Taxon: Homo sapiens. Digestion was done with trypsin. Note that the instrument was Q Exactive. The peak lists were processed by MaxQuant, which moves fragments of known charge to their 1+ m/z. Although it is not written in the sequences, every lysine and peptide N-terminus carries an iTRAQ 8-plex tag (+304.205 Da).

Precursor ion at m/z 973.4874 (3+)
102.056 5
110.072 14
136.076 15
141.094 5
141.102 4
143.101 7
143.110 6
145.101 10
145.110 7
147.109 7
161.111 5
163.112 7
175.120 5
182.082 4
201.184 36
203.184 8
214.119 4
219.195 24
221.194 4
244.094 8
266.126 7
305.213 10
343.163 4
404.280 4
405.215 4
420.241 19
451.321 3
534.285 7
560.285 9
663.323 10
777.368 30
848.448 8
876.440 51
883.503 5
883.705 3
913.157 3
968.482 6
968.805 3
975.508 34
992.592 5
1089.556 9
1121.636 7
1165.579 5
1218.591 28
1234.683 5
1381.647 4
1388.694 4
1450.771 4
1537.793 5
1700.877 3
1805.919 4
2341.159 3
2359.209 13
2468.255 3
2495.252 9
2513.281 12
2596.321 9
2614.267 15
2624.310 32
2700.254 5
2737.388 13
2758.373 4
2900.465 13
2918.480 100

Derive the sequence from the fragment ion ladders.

At charge 3+, a precursor m/z of 973.4874 gives a neutral mass of 2917.440 Da.

y ions, from the C-terminus, starting at water plus a proton (19.018):
y1 182.082: +163.064 = Y
y ion 560.285: +378.203 = a gap that this step does not resolve
y ion 992.592: +432.307 = K(+304.21)
y ion 1121.636: +129.044 = E
y ion 1700.877: +579.241 = a gap that this step does not resolve
Subtracting the last y ion from MH+: 1217.57 = a gap that this step does not resolve

b series, N-terminal end first, starting from the mass of a proton (1.007):
b1 420.241: +419.234 = D with the terminal +304.21
b2 534.285: +114.044 = N
b3 663.323: +129.038 = E
b4 777.368: +114.045 = N
b5 876.440: +99.072 = V
b6 975.508: +99.068 = V
b7 1089.556: +114.048 = N
b8 1218.591: +129.035 = E
b9 1381.647: +163.056 = Y
b ion 2624.310: +1242.663 = a gap that this step does not resolve
b ion 2737.388: +113.078 = L/I
From the end of the b ladder to the whole peptide (MH+, less water): 163.05 = Y

The complement of y 1121.636 lies 416.17 from b 1381.647: a gap that this step does not resolve
The complement of y 560.285 lies 265.14 from b 2624.310: a gap that this step does not resolve

Together the steps give DNENVVNEY{416.17}EK{265.14}LY, with each open stretch written as its mass. Read L as L or I.

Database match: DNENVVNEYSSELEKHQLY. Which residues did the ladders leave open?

SSEL accounts for the 416.17 gap (calc. 416.191).
HQ accounts for the 265.14 gap (calc. 265.117).
Calculated mass 2917.456 Da; observed 2917.440 Da.

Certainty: 99%
Annotation:
m/z 102.056: E immonium
m/z 110.072: H immonium
m/z 136.076: Y immonium
m/z 182.082: y1
m/z 214.119: internal NV
m/z 244.094: internal NE
m/z 266.126: internal HQ
m/z 305.213: cleaved tag
m/z 343.163: internal ENV
m/z 405.215: y3-H2O
m/z 420.241: b1
m/z 534.285: b2
m/z 560.285: y4
m/z 663.323: b3
m/z 777.368: b4
m/z 848.448: a5
m/z 876.440: b5
m/z 975.508: b6
m/z 992.592: y5
m/z 1089.556: b7
m/z 1121.636: y6
m/z 1218.591: b8
m/z 1381.647: b9
m/z 1450.771: y9
m/z 1537.793: y10
m/z 1700.877: y11
m/z 2341.159: b15-H2O
m/z 2359.209: b15
m/z 2596.321: a17
m/z 2624.310: b17
m/z 2737.388: b18
m/z 2918.480: prec